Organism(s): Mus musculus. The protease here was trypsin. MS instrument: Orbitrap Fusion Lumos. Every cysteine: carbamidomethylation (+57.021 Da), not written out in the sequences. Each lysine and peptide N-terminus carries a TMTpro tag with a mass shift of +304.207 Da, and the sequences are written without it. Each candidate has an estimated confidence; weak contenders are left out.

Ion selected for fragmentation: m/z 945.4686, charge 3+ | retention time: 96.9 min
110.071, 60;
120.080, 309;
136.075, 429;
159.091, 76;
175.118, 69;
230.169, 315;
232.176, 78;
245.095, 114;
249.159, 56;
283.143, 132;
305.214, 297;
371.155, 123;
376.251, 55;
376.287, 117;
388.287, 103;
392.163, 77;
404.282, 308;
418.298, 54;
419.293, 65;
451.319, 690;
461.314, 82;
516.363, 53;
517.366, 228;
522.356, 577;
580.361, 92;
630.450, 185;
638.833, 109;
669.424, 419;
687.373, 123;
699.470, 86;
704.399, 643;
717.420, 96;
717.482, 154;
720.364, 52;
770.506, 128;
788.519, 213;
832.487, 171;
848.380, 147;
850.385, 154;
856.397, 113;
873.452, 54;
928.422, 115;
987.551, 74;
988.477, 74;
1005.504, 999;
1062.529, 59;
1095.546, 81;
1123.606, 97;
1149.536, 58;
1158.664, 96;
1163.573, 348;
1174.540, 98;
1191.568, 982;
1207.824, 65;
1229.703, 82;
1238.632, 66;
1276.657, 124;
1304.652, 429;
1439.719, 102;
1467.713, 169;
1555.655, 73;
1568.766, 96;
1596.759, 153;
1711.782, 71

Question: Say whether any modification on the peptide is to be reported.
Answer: Yes, modified as follows: deamidation on N11.

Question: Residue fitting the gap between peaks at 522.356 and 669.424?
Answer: The difference is 147.068, which corresponds to phenylalanine (F), residue mass 147.068.

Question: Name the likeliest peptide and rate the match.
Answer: RQDWDGELYEN[Deamidated]GSFYFAK [near certain, 99%]

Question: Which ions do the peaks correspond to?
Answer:
imm F 120.08
imm Y 136.08
imm W 159.09
tag ion 305.21
y1 451.32
b1 461.31
y2 522.36
y3 669.42
b3-NH3 687.37
b3 704.40
y4 832.49
b11^2+ 856.40
b4-NH3 873.45
b13^2+ 928.42
b5-NH3 988.48
b5 1005.50
b6 1062.53
y7 1123.61
a7 1163.57
b7-NH3 1174.54
b7 1191.57
y8 1238.63
a8 1276.66
b8 1304.65
a9 1439.72
b9 1467.71
a10 1568.77
b10 1596.76
b11 1711.78

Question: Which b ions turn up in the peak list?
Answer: b1, b3, b5, b6, b7, b8, b9, b10, b11 and b13.

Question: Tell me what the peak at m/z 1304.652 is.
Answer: m/z 1304.652 is b8: the first 8 residues (RQDWDGEL), charge 1+.

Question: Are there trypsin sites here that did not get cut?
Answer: Yes, 1: after R1.